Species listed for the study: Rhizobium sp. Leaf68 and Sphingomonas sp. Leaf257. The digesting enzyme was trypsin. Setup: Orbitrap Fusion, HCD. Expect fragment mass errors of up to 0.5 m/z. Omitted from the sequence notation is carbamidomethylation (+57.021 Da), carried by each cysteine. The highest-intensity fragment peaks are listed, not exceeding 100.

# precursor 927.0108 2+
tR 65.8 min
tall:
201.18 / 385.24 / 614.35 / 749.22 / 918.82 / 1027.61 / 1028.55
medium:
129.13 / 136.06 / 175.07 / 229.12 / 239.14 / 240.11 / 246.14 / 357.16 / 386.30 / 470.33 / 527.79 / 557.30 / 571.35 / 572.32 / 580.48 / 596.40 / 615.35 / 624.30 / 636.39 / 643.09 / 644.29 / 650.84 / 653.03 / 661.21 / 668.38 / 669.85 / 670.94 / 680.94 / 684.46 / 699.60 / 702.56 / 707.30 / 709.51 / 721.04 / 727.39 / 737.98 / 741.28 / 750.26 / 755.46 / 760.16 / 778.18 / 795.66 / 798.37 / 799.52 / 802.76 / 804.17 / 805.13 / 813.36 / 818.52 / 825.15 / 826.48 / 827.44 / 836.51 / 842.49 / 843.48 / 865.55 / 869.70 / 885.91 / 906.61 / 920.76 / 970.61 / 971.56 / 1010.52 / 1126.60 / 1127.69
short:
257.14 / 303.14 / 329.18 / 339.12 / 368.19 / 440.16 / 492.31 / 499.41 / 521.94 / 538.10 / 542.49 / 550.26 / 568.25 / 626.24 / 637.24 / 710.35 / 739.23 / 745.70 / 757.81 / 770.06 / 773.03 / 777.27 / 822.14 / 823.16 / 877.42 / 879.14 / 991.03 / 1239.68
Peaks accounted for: 175.07 = y1 +R | 385.24 = y3 +PI | 571.35 = y5 +GE | 684.46 = y6 +L | 755.46 = y7 +A | 842.49 = y8 +S | 970.61 = y9 +Q | 1027.61 = y10 +G | 1126.60 = y11 +V | 1239.68 = y12 +L | 749.22 = y14^2 +KE | 869.70 = y16^2 +LQ | 229.12 = b2 +DL | 357.16 = b3 +Q | 614.35 = b5 +KE | 727.39 = b6 +L | 826.48 = b7 +V | 368.19 = y3-NH3 | 1010.52 = y10-NH3 | 339.12 = b3-H2O | 596.40 = b5-H2O | 865.55 = b8-H2O | 201.18 = a2 | 329.18 = a3 | 918.82 = precursor-NH3^2 | 386.30 = y3 M+1 | 572.32 = y5 M+1 | 615.35 = b5 M+1 | 827.44 = b7 M+1 | 843.48 = y8 M+1 | 971.56 = y9 M+1 | 1028.55 = y10 M+1 | 1127.69 = y11 M+1
Proposed sequence: DLQKELVGQSALGEPIR
ID confidence: 99%
Chemical formula: C80H137N23O27; Calculated mass: 1852.0054 Da; Intensity explained: 55%; Cleavages seen: 13 of 16; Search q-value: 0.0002